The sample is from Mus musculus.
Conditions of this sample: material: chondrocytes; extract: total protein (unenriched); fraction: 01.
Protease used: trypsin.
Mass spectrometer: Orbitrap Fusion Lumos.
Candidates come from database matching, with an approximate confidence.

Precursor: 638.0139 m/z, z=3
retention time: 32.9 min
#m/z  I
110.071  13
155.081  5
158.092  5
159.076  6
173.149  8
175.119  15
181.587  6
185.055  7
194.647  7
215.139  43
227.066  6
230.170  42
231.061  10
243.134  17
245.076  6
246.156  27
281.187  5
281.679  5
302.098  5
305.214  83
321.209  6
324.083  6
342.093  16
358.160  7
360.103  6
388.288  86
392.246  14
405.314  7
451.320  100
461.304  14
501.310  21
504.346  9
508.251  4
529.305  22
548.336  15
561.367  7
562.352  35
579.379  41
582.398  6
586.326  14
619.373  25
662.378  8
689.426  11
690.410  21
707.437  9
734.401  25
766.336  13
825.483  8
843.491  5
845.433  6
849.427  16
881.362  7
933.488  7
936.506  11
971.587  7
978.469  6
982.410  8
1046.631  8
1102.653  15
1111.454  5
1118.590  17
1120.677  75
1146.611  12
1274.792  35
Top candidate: LEDDAK[TMTpro]DNQQK[TMTpro] (99%)
Mods: a TMTpro tag on K6 and a TMTpro tag on K11
Elemental formula: C68[13C]14H136N18[15N]4O29
Calculated monoisotopic mass: 1911.0195 Da
Mass error: +0.2 ppm
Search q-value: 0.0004
Source protein: Cytoplasmic dynein 1 heavy chain 1 (Dync1h1, Q9JHU4)
Organism: Mus musculus
Order taken from the database: L1-E2, D4-K6, D7-N8
Labelled peaks:
a2	215.139
b2	243.134
y2-NH3++	281.679
int. DDA	302.098
whole tag	305.214
int. EDD-H2O	342.093
b3	358.160
int. EDD	360.103
y1	451.320
y2-H2O	561.367
y2-NH3	562.352
y2	579.379
int. DAK[TMTpro]	619.373
int. K[TMTpro]DN	662.378
y3-H2O	689.426
y3-NH3	690.410
y3	707.437
int. DDAK[TMTpro]	734.401
y5	936.506